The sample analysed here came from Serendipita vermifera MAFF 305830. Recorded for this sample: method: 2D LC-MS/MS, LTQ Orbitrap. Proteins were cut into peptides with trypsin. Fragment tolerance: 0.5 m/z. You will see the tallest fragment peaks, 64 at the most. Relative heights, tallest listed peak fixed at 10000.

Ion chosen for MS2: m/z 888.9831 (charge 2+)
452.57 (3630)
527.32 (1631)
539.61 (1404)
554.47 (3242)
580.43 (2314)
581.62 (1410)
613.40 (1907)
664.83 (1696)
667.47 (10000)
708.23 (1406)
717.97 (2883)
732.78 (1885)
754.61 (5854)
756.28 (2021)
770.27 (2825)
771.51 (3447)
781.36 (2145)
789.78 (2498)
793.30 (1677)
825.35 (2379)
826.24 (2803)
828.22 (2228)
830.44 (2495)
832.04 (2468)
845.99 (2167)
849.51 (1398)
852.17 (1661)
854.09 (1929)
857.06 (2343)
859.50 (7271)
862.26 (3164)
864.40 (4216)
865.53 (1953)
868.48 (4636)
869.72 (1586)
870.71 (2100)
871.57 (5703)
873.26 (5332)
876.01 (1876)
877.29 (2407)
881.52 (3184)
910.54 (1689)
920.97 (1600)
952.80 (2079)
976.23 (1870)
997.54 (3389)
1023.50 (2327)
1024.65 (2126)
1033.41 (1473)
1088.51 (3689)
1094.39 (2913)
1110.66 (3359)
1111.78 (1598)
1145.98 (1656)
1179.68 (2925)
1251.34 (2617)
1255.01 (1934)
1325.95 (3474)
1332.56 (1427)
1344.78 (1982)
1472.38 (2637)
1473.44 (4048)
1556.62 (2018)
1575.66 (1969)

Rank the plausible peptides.
GQAIAILLDGASSGAFTGK - 0.99

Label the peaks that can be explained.
452.57,y(4)
554.47,b(6)
580.43,y(6)
667.47,y(7) or b(7)
754.61,y(8)
825.35,y(9)
952.80,b(10)
997.54,y(11)
1023.50,b(11)
1110.66,y(12)
1111.78,y(12) isotope
1179.68,b(13)-H2O
1325.95,b(15)

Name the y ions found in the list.
y4, y6, y8, y9, y11 and y12.

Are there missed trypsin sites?
None.

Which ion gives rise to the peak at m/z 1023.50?
The signal at m/z 1023.50 corresponds to b(11), namely the first 11 residues (GQAIAILLDGA), charge 1+.

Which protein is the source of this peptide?
FAD/NAD(P)-binding domain-containing protein (M408DRAFT_151922, A0A0C3B8Y2), residues 154 to 172.